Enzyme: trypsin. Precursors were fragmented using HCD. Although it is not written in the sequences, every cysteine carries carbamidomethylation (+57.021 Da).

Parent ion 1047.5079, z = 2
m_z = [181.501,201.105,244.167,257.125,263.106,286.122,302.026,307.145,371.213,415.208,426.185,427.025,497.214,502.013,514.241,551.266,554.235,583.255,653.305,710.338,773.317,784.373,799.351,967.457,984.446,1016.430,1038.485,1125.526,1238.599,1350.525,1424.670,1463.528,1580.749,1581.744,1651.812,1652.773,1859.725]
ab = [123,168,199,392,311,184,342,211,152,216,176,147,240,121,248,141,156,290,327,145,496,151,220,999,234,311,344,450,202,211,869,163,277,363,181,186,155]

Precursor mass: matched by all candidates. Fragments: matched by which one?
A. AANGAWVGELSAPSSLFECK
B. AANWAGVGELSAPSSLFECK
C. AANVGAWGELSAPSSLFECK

Option B, AANWAGVGELSAPSSLFECK.

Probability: 0.99
Interpreted peaks:
- 967.457: y8
- 1424.670: y13
- 1125.526: y10
- 257.125: b3
- 1581.744: y15 13C
- 1038.485: y9
- 653.305: b7-NH3
- 583.255: y4
- 1580.749: y15
- 514.241: b5
- 497.214: b5-NH3
- 307.145: y2
- 1238.599: y11
- 1651.812: y16
- 426.185: b4-NH3
- 554.235: b6-NH3
- 710.338: b8-NH3